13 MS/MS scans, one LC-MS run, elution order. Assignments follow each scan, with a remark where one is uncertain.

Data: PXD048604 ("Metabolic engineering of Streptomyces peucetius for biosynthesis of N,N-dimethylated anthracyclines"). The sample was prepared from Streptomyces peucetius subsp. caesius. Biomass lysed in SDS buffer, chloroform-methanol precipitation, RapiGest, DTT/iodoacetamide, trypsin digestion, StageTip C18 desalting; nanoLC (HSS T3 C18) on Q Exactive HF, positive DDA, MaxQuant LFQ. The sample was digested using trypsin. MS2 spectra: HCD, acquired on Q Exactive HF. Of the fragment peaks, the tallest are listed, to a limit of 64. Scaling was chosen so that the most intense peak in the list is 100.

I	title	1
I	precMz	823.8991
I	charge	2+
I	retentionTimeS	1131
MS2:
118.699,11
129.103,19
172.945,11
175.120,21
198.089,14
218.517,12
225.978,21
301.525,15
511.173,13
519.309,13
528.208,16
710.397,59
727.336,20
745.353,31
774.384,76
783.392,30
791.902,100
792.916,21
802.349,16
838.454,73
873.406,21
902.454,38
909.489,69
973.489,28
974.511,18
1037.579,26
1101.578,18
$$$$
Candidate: ASGTNDKAGAPQNLM[Oxidation]R (highly likely)
Calculated monoisotopic mass: 1645.7842 Da
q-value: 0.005
Protein's organism: Streptomyces peucetius
Residues the ladder does not order: A1-D6, G9-A10, P11-M15
Labelled peaks:
175.120 y1
198.089 b3-H2O
528.208 b6-H2O
710.397 y6-CH4SO
727.336 b8-H2O
745.353 b8
774.384 y6
791.902 prec-CH4SO^2
838.454 y8-CH4SO
873.406 b10
902.454 y8
909.489 y9-CH4SO
973.489 y9
1037.579 y10-CH4SO
1101.578 y10

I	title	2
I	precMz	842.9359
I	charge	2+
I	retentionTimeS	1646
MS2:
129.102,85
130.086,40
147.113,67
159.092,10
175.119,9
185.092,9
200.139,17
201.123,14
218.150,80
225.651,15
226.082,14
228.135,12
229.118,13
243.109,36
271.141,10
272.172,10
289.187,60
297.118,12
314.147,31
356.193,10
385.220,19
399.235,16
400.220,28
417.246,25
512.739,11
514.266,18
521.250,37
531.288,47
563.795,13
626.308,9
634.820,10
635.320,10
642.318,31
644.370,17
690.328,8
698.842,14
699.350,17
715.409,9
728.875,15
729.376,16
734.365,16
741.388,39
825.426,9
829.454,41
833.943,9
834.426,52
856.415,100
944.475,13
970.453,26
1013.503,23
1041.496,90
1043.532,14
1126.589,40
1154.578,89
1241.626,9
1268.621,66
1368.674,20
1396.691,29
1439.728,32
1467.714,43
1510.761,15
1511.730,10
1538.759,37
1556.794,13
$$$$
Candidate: VERQEVDNALNQAAK (almost certain)
Calculated monoisotopic mass: 1683.8540 Da
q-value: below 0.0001
Protein's organism: Streptomyces peucetius
Residues the ladder does not order: V1-E2, Q4-E5
Labelled peaks:
129.102 y1-H2O
130.086 y1-NH3
147.113 y1
200.139 y2-H2O
201.123 a2
218.150 y2
228.135 internal LN
229.118 b2
243.109 internal NQ
271.141 internal QAA
289.187 y3
314.147 internal NQA
356.193 internal LNQ
385.220 b3
399.235 y4-H2O
400.220 y4-NH3
417.246 y4
512.739 b9-NH3^2
514.266 y5-NH3
521.250 b9^2
531.288 y5
626.308 b11-NH3^2
634.820 b11^2
635.320 b11^2 M+1
642.318 b5
644.370 y6
690.328 b12-NH3^2
698.842 b12^2
699.350 b12^2 M+1
715.409 y7
728.875 y13^2
729.376 y13^2 M+1
734.365 b13^2
741.388 b6
829.454 y8
834.426 prec-NH3^2
856.415 b7
944.475 y9
970.453 b8
1013.503 a9
1041.496 b9
1126.589 a10
1154.578 b10
1268.621 b11
1396.691 b12
1439.728 y13-NH3
1467.714 b13
1510.761 a14
1538.759 b14

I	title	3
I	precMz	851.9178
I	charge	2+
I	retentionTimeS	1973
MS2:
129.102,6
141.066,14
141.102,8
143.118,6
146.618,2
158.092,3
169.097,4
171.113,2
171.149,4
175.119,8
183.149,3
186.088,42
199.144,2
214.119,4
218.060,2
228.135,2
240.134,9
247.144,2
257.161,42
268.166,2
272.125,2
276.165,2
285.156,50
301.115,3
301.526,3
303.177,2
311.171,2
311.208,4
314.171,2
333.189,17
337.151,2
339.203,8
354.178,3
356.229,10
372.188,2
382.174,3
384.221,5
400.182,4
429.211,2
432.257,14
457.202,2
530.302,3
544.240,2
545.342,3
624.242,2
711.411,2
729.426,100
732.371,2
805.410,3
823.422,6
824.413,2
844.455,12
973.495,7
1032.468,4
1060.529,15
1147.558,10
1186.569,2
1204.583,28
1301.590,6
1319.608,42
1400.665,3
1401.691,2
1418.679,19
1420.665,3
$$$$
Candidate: GGAVVDGSSEDPSIVGTR (almost certain)
Calculated monoisotopic mass: 1701.8170 Da
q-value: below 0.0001
Protein's organism: Streptomyces peucetius
Residues the ladder does not order: G1-A3, P12-S13
Labelled peaks:
143.118 internal AV-CO
158.092 a3
171.113 internal AV
171.149 internal VV-CO
175.119 y1
186.088 b3
199.144 internal VV
228.135 internal GAV
257.161 a4
272.125 internal VDG
276.165 y2
285.156 b4
314.171 internal VVD
333.189 y3
356.229 a5
384.221 b5
432.257 y4
545.342 y5
711.411 y7-H2O
729.426 y7
844.455 y8
973.495 y9
1060.529 y10
1147.558 y11
1186.569 y12-H2O
1204.583 y12
1301.590 y13-H2O
1319.608 y13
1400.665 y14-H2O
1418.679 y14

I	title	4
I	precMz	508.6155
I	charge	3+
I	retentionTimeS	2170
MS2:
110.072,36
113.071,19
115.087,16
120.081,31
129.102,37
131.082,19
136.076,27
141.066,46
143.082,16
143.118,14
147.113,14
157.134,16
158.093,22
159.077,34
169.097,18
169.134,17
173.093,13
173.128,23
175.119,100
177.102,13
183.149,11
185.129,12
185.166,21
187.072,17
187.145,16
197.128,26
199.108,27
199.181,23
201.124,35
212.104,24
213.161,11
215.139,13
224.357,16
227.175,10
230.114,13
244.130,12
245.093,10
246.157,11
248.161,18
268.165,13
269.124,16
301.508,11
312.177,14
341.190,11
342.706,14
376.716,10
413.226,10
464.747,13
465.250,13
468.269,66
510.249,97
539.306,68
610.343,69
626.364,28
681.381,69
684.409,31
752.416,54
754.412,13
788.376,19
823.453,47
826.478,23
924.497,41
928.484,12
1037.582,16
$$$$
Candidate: GTQTVLTAAAAAGVHR (almost certain)
Calculated monoisotopic mass: 1522.8216 Da
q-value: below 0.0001
Protein's organism: Streptomyces peucetius
Residues the ladder does not order: G1-T2, Q3-V5, G13-V14
Labelled peaks:
110.072 immonium H
115.087 internal AA-CO
131.082 a2
141.066 b2-H2O
143.082 internal AA
158.093 y1-NH3
159.077 b2
173.093 internal TA
173.128 internal TV-CO
175.119 y1
185.166 internal VL-CO
187.145 internal LT-CO
197.128 internal LT-H2O
201.124 internal TV
212.104 internal TQ-H2O
213.161 internal VL
215.139 internal LT
230.114 internal TQ
244.130 internal TAA
269.124 b3-H2O
312.177 y2
341.190 y7^2
376.716 y8^2
468.269 y4
539.306 y5
610.343 y6
681.381 y7
752.416 y8
754.412 b8-H2O
823.453 y9
924.497 y10
1037.582 y11

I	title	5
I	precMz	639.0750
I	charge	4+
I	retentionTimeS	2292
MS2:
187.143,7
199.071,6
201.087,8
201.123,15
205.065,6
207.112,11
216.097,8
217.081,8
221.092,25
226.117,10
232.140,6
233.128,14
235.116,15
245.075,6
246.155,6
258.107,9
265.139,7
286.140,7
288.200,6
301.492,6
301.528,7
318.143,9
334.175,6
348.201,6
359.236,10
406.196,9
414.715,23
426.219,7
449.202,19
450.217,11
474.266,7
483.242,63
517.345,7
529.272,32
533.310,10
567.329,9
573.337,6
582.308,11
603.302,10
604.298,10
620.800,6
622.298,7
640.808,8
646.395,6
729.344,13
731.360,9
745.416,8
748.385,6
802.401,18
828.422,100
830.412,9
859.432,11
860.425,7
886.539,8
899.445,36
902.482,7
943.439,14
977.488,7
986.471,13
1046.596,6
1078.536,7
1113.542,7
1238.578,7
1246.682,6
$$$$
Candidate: ALKPHLLGSEVM[Oxidation]GSMSPYGVGGGHR (about even); or ALKPHLLGSEVMGSM[Oxidation]SPYGVGGGHR (less likely)
Protein's organism: Streptomyces peucetius
Labelled peaks for the leading candidate:
318.143 internal PYG
348.201 internal PHL
426.219 y4
483.242 y5
573.337 b11^2
582.308 y6
622.298 y7-NH3
899.445 y9
986.471 y10
1046.596 b10

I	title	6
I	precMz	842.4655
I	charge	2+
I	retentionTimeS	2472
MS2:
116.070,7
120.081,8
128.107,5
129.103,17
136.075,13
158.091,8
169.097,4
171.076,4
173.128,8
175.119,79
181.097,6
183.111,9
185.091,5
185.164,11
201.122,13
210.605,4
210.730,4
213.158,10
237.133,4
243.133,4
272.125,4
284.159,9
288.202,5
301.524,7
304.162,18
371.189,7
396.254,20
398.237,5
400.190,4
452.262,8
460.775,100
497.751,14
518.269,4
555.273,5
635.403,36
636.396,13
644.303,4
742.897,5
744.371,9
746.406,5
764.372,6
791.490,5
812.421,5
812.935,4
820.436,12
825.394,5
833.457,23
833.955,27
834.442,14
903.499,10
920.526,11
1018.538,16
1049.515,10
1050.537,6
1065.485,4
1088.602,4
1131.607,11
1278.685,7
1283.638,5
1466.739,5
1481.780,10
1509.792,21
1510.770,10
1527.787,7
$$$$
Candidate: VTTSFIDERPHLLR (almost certain)
Calculated monoisotopic mass: 1682.9104 Da
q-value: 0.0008
Protein's organism: Streptomyces peucetius
Residues the ladder does not order: V1-T2, T3-D7, P10-H11
Labelled peaks:
120.081 immonium F
158.091 y1-NH3
173.128 a2
175.119 y1
183.111 b2-H2O
201.122 b2
284.159 b3-H2O
288.202 y2
371.189 b4-H2O
452.262 y7-NH3^2
460.775 y7^2
518.269 b5-H2O
635.403 y5
746.406 b13-H2O^2
764.372 b7
791.490 y6
833.457 prec-H2O^2
833.955 prec-NH3^2
903.499 y7-NH3
920.526 y7
1018.538 y8-NH3
1049.515 b9
1131.607 y9-NH3
1278.685 y10-NH3
1283.638 b11
1466.739 y12-NH3
1509.792 b13

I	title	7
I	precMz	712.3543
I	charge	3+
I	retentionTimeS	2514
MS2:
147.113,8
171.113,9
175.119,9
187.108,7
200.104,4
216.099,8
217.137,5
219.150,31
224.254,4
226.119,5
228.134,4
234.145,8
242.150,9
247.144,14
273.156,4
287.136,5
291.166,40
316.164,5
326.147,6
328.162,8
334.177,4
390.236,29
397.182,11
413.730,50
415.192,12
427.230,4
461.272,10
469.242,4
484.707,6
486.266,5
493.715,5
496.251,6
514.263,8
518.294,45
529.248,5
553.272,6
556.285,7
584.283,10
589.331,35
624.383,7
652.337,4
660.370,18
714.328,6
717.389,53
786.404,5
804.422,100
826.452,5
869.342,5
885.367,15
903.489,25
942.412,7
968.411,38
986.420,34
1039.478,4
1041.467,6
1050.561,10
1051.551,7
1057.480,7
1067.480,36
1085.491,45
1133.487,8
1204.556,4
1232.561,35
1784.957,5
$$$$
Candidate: VAEFHEGDTVFVSGAAGAVGSK (almost certain)
Calculated monoisotopic mass: 2134.0331 Da
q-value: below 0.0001
Residues the ladder does not order: V1-A2, E3-H5, E6-D8
Labelled peaks:
147.113 y1
171.113 b2
187.108 y4-NH3^2
200.104 internal GAA
216.099 internal SGA
219.150 internal VF-CO
228.134 internal GAV
234.145 y2
247.144 internal VF
273.156 y3-H2O
287.136 internal SGAA
291.166 y3
316.164 internal FVS-H2O
334.177 internal FVS
390.236 y4
461.272 y5
484.707 b9-H2O^2
493.715 b9^2
518.294 y6
556.285 a5
584.283 b5
589.331 y7
660.370 y8
717.389 y9
786.404 y10-H2O
804.422 y10
885.367 b8
903.489 y11
968.411 b9-H2O
986.420 b9
1050.561 y12
1067.480 b10-H2O
1085.491 b10
1204.556 a11
1232.561 b11

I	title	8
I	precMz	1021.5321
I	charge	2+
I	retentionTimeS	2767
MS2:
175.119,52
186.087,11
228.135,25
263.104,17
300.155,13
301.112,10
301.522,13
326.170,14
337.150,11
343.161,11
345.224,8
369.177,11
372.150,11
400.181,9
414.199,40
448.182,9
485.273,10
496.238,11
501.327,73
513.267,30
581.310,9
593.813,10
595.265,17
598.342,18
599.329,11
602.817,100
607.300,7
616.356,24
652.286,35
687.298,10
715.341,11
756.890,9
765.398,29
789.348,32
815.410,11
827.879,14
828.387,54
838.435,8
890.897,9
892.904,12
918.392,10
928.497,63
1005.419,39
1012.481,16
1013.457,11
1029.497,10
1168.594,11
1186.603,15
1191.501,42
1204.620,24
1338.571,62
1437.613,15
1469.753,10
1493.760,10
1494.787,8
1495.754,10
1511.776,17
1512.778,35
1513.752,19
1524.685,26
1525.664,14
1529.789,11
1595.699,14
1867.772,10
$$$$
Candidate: ADLNVPLDGTTITDDGRIR (highly likely)
Calculated monoisotopic mass: 2041.0440 Da
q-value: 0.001
Protein's organism: Streptomyces peucetius
Residues the ladder does not order: A1-D2, P6-D8, G9-D14, G16-I18
Labelled peaks:
175.119 y1
228.135 internal LN
300.155 b3
326.170 internal PLD
343.161 internal DLN
414.199 b4
485.273 a5
496.238 b5-NH3
501.327 y4
513.267 b5
593.813 y11-H2O^2
598.342 y5-H2O
599.329 y5-NH3
602.817 y11^2
616.356 y5
756.890 y14-NH3^2
765.398 y14^2
815.410 y7-NH3
838.435 b8
928.497 y17^2
1186.603 y11-H2O
1204.620 y11
1511.776 y14-H2O
1512.778 y14-NH3
1529.789 y14
Apparently also in the isolation window: FDGQASVFWSEHGPC[Carbamidomethyl]YR, 2+, precursor 1021.95. Ions: b2 263.104, b4 448.182, y4 595.265, y5 652.286, y6 789.348, y7 918.392, y8 1005.419, y9 1191.501, y10 1338.571, y13 1595.699

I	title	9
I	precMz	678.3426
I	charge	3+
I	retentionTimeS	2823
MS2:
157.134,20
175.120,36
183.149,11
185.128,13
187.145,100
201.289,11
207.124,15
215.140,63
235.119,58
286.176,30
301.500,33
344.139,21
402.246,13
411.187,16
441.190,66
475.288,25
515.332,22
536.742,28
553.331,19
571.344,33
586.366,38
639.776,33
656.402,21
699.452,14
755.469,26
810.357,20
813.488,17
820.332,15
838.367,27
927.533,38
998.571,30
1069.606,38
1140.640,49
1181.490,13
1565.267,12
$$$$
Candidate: AIKETLVPPTDYTYPHMG (highly likely)
Calculated monoisotopic mass: 2031.9976 Da
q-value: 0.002
Residues the ladder does not order: A1-I2, K3-L6, T10-Y14, H16-G18
Labelled peaks:
157.134 a2
185.128 b2
344.139 y3
411.187 internal PPTD
441.190 y4
475.288 b9^2
639.776 y11^2
656.402 b6
755.469 b7
1181.490 y10
Apparently also in the isolation window: TLAAANNLALNLR, 2+, precursor 677.90. Ions: y1 175.120, b2 215.140, b3 286.176, y3 402.246, y4 515.332, y5 586.366, y6 699.452, y7 813.488, y8 927.533, y9 998.571, y10 1069.606, y11 1140.640

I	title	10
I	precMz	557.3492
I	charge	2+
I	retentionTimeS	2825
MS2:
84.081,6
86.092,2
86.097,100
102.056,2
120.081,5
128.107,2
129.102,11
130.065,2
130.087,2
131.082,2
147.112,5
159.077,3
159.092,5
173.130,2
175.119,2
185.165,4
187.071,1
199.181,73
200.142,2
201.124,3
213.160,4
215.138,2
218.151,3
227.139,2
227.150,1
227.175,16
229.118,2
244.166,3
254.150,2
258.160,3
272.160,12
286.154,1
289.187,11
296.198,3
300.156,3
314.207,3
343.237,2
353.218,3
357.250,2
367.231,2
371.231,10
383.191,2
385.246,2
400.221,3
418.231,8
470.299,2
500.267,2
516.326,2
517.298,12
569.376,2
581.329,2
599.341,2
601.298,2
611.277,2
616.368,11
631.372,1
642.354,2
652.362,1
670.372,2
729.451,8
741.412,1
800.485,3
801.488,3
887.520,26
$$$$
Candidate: LISALVVEAAK (almost certain)
Calculated monoisotopic mass: 1112.6805 Da
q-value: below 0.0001
Protein's organism: Streptomyces peucetius
Residues the ladder does not order: none
Labelled peaks:
84.081 immonium K-NH3
86.097 immonium L/I
102.056 immonium E
129.102 y1-H2O
130.087 y1-NH3
131.082 internal SA-CO
147.112 y1
159.077 internal SA
185.165 internal LV-CO
199.181 a2
201.124 y2-NH3
213.160 internal LV
218.151 y2
227.175 b2
229.118 internal VE
272.160 y3-NH3
289.187 y3
296.198 b3-H2O
300.156 internal VEA
314.207 b3
357.250 a4
367.231 b4-H2O
371.231 internal SALV
385.246 b4
400.221 y4-H2O
418.231 y4
500.267 y5-NH3
517.298 y5
599.341 y6-NH3
616.368 y6
729.451 y7
800.485 y8
801.488 y8 M+1
887.520 y9

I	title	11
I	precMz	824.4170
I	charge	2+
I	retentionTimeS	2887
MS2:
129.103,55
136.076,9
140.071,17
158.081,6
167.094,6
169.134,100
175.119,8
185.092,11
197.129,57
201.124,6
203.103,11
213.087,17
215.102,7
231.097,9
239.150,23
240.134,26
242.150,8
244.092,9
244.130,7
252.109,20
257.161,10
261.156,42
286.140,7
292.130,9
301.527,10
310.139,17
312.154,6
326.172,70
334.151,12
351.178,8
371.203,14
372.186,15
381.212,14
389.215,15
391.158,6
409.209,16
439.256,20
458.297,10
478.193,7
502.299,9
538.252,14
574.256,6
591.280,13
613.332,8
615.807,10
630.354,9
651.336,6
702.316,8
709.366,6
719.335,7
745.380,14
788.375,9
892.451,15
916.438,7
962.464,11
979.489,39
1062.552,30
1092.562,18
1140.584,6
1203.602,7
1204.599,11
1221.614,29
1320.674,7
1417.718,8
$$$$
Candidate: ETPVELSFDQIQKN (almost certain)
Calculated monoisotopic mass: 1646.8152 Da
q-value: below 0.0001
Protein's organism: Streptomyces peucetius
Residues the ladder does not order: E1-T2, K13-N14
Labelled peaks:
203.103 a2
213.087 b2-H2O
231.097 b2
244.130 y2-NH3
261.156 y2
310.139 b3-H2O
326.172 internal PVE
371.203 y3-H2O
372.186 y3-NH3
389.215 y3
391.158 internal FDQ
409.209 b4-H2O
439.256 internal PVEL
478.193 internal SFDQ
502.299 y4
538.252 b5-H2O
613.332 y5-NH3
630.354 y5
651.336 b6-H2O
709.366 y12^2
745.380 y6
892.451 y7
962.464 y8-NH3
979.489 y8
1092.562 y9
1203.602 y10-H2O
1204.599 y10-NH3
1221.614 y10
1320.674 y11
1417.718 y12

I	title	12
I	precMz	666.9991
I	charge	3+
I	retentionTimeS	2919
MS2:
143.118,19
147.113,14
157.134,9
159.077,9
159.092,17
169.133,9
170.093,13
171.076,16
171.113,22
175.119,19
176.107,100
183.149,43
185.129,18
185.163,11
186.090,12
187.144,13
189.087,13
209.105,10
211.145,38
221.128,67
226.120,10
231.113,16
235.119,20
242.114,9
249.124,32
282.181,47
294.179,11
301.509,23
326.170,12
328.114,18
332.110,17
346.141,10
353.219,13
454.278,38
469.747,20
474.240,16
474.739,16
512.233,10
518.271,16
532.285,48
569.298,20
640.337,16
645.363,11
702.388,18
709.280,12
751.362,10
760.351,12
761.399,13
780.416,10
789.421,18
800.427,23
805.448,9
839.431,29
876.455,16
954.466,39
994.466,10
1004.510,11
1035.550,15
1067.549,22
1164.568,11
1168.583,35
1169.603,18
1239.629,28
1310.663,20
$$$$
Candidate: FTDDPLAATLDAQADHAVK (almost certain)
Calculated monoisotopic mass: 1997.9694 Da
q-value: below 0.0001
Residues the ladder does not order: F1-T2, D3-L6, A12-Q13, H16-V18
Labelled peaks:
147.113 y1
221.128 a2
231.113 b2-H2O
249.124 b2
282.181 internal PLA
326.170 internal DPL
328.114 internal DDP
332.110 internal TDD
346.141 b3-H2O
353.219 internal PLAA
454.278 y4
569.298 y5
640.337 y6
751.362 y7-NH3
760.351 b7
839.431 y8
954.466 y9
1067.549 y10
1168.583 y11
1239.629 y12
1310.663 y13

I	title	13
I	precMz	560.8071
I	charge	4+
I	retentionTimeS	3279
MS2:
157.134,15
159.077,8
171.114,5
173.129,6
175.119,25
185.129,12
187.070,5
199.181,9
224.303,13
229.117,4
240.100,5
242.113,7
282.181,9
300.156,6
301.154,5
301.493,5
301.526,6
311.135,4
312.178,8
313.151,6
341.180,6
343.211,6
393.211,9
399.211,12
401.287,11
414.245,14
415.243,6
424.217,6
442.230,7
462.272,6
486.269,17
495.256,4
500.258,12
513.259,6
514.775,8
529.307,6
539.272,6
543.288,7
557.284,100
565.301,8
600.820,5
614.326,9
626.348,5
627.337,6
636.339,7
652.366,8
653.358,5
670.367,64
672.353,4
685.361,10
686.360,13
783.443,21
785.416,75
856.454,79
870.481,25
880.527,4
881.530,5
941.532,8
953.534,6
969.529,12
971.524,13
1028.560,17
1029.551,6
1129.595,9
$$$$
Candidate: VRTEALDALAATGTSLLGTSHR (almost certain)
Calculated monoisotopic mass: 2239.1921 Da
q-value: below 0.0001
Protein's organism: Streptomyces peucetius
Residues the ladder does not order: V1-E4, A5-D7
Labelled peaks:
157.134 internal AL-CO
159.077 internal TG
171.114 internal LG
175.119 y1
185.129 internal AL
187.070 internal DA
229.117 internal LD
300.156 internal ALD
312.178 y2
393.211 b7^2
399.211 y3
486.269 b4
500.258 y4
514.775 y10^2
539.272 y5-H2O
557.284 y5
565.301 y11^2
600.820 y12^2
627.337 y13-H2O^2
636.339 y13^2
653.358 b6-NH3
670.367 y6
783.443 y7
785.416 b7
856.454 b8
870.481 y8
969.529 b9
971.524 y9
1028.560 y10
1129.595 y11
Apparently also in the isolation window: KVPALIEQLAAEAPAR, 3+, precursor 559.66. Ions: y3 343.211, y4 414.245, y5 543.288, y6 614.326, y7 685.361